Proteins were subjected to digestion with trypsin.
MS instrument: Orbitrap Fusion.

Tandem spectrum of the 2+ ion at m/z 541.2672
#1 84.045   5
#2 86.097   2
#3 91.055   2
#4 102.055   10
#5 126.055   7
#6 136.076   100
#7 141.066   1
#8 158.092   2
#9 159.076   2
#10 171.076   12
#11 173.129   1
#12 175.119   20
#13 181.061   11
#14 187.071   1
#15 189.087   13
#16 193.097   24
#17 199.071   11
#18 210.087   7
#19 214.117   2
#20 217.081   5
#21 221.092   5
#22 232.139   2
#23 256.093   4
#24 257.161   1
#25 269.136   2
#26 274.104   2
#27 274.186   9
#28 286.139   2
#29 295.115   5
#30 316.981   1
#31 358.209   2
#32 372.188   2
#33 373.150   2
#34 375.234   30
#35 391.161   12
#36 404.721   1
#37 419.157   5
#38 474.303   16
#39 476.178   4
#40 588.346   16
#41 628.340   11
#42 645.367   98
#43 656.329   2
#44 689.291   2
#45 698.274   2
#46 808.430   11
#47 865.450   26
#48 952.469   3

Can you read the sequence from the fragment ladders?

From precursor m/z 541.2672 and charge 2+, the neutral mass comes to 1080.520 Da.

Reading the y ions from the C-terminus, with water plus a proton (19.018) as the start:
y1 175.119: +156.101 = R
y2 274.186: +99.067 = V
y3 375.234: +101.048 = T
y4 474.303: +99.069 = V
y5 588.346: +114.043 = N
y6 645.367: +57.021 = G
y7 808.430: +163.063 = Y
y8 865.450: +57.020 = G
Spacing between the final y ion and MH+: 216.08 = maybe D + T, or E + S; order not shown

From a start of one proton (1.007), the b ions read from the N-terminal end:
b2 217.081: +216.074 = maybe D + T, or E + S; order not shown
b3 274.104: +57.023 = G

What the steps support is <gap 216.074>GYGNVTVR; they leave the rest open.

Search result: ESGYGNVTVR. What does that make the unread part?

216.074 Da is ES, whose residues add up to 216.075.
The whole peptide comes to 1080.520 Da, against 1080.520 measured.

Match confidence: firm, 99%
Fragment annotation:
175.12 y1
274.19 y2
375.23 y3
474.30 y4
588.35 y5
645.37 y6
808.43 y7
404.72 y7 2+
865.45 y8
217.08 b2
274.10 b3
158.09 y1-NH3
257.16 y2-NH3
358.21 y3-NH3
628.34 y6-NH3
199.07 b2-H2O
256.09 b3-H2O
419.16 b4-H2O
476.18 b5-H2O
689.29 b7-H2O
102.06 a1
189.09 a2
193.10 GY-CO internal
214.12 NV internal
221.09 GY internal
372.19 GNVT internal
84.05 Imm-E-H2O
136.08 Imm-Y